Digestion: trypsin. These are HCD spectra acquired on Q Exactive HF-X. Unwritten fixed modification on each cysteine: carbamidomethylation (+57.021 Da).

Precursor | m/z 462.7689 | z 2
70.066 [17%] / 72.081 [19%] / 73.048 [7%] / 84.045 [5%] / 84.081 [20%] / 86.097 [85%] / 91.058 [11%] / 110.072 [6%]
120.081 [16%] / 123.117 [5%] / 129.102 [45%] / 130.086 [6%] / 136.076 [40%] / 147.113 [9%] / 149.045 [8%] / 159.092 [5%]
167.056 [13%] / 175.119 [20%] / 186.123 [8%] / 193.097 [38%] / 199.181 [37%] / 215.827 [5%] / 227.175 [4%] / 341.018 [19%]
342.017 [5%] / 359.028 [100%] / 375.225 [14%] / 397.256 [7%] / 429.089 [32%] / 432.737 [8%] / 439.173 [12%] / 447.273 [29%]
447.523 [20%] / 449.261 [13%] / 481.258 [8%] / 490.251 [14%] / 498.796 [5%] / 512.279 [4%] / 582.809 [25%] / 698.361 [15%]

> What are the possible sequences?
  IIWDHIK [99%]

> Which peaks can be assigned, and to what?
84.081 (immonium K-NH3); 86.097 (immonium L/I); 110.072 (immonium H); 129.102 (y1-H2O); 130.086 (y1-NH3); 147.113 (y1); 159.092 (immonium W); 199.181 (a2); 227.175 (b2); 397.256 (y3); 439.173 (internal WDH); 512.279 (y4); 698.361 (y5)

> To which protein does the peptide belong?
Isocitrate dehydrogenase [NADP] (Esi_0048_0101, D7G2Q2), residues 63 to 69.

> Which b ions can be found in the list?
b2.